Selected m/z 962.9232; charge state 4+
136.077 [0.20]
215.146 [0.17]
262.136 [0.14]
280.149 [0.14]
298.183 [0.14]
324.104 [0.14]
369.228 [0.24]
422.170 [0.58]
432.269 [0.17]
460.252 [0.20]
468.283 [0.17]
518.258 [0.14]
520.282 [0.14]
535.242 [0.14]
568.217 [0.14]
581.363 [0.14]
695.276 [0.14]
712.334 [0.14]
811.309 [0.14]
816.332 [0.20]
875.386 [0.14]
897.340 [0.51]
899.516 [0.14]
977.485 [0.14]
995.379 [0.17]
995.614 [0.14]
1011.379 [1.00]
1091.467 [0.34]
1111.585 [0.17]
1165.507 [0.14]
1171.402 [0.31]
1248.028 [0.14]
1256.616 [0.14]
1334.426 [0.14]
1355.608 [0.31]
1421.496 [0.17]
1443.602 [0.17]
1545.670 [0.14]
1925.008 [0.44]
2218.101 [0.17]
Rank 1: AFAGLTLTYDGMNPVDSHIDVPLSYC[+57.0215]NSDC[+57.0215]IC[+57.0215]DK
Reliability: very likely
Modified residues: carbamidomethylation on C26, carbamidomethylation on C30 and carbamidomethylation on C32
Elemental formula: C164H250N42O57S4
Theoretical neutral mass: 3847.6838 Da
Precursor mass error: -5.2 ppm
Bonds covered: 11 of 33
Measured neutral mass: 3847.664 Da
What each peak is:
y8	1011.379
y3	422.170
y7	897.340
y9	1171.402
b13	1355.608
Y immonium	136.077
b5	460.252
y13²⁺	816.332
y11	1421.496
y2	262.136
int(YC[+57.0215])	324.104
y4	535.242
y5	695.276

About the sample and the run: Proteolysis was carried out with trypsin.